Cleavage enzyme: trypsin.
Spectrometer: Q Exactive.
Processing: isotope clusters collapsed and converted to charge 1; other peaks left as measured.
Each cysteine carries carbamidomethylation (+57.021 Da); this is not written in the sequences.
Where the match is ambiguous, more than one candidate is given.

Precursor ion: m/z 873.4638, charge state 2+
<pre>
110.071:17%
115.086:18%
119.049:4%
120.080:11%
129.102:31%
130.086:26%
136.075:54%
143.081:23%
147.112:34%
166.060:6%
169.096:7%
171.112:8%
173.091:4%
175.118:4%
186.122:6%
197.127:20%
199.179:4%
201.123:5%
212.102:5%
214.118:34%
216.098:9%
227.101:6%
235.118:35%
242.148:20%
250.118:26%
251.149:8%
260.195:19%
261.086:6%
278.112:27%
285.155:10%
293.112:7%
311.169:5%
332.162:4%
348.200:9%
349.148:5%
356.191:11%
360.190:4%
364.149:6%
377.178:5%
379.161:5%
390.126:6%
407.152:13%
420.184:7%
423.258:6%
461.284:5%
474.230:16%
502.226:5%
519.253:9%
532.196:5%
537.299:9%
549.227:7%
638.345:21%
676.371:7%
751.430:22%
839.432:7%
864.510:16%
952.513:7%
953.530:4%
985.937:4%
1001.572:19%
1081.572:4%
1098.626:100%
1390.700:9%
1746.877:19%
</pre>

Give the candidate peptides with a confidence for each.
AAVNYEPHLLTNYLK, 99%

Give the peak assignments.
110.071 -> immonium H, 115.086 -> a2, 129.102 -> y1-H2O, 130.086 -> y1-NH3, 136.075 -> immonium Y, 143.081 -> b2, 147.112 -> y1, 171.112 -> internal-AV, 186.122 -> internal-VN-CO, 214.118 -> internal-VN, 216.098 -> internal-TN, 227.101 -> internal-EP, 235.118 -> internal-PH, 242.148 -> b3, 250.118 -> internal-NY-CO, 251.149 -> internal-HL, 260.195 -> y2, 278.112 -> internal-NY, 285.155 -> internal-AVN, 293.112 -> internal-YE, 348.200 -> internal-PHL, 356.191 -> b4, 377.178 -> internal-VNY, 379.161 -> internal-TNY, 407.152 -> internal-NYE, 423.258 -> y3, 461.284 -> internal-PHLL, 502.226 -> b5-NH3, 519.253 -> b5, 537.299 -> y4, 638.345 -> y5, 676.371 -> internal-PHLLTN, 751.430 -> y6, 864.510 -> y7, 1001.572 -> y8, 1098.626 -> y9

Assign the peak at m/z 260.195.
It is y2 at m/z 260.195: the last 2 residues (LK), charge 1+.

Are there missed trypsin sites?
None present.

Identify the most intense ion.
m/z 1098.626 = y9; the last 9 residues (PHLLTNYLK), charge 1+.